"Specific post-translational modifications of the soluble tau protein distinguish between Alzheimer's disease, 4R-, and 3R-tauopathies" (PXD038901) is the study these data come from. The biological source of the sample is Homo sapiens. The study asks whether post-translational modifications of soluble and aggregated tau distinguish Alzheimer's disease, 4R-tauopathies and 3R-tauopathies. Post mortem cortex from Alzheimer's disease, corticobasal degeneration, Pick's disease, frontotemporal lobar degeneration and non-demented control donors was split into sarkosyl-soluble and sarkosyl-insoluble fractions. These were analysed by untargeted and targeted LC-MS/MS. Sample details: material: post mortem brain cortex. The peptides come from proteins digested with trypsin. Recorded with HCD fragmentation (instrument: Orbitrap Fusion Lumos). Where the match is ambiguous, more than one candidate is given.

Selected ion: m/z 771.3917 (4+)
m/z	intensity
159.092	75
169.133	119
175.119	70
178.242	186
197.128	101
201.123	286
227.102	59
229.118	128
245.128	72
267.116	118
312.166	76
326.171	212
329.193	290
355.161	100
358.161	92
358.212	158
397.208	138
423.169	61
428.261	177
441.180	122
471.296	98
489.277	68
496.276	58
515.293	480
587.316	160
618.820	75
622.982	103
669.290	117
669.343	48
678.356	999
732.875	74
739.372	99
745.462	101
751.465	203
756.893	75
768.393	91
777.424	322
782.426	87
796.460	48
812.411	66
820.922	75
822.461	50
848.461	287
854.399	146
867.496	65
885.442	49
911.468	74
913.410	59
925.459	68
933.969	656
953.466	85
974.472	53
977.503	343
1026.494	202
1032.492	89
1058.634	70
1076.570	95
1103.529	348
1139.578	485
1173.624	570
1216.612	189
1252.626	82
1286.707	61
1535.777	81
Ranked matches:
* FLVHDSFWALPEQFLGNKVDSYGGSLR 90%
Elemental formula: C144H208N36O40 | Mass error: +0.9 ppm | Explained intensity: 24% | Bonds covered: 12 of 26 | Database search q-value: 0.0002 | Taxon: Homo sapiens | Stretches of unproven order: F1-W8, F14-L15, G16-K18, S21-Y22, G23-L26
Annotation: [(159.09, "imm. W"), (175.12, "y1"), (355.16, "internal PEQ"), (489.28, "y5"), (622.98, "y17+++"), (739.37, "y7"), (756.89, "y14++"), (812.41, "y15-NH3++"), (820.92, "y15++"), (854.40, "y8"), (885.44, "y16++"), (925.46, "y17-NH3++"), (933.97, "y17++"), (953.47, "y9"), (1032.49, "b8"), (1103.53, "b9"), (1216.61, "b10"), (1252.63, "y12")]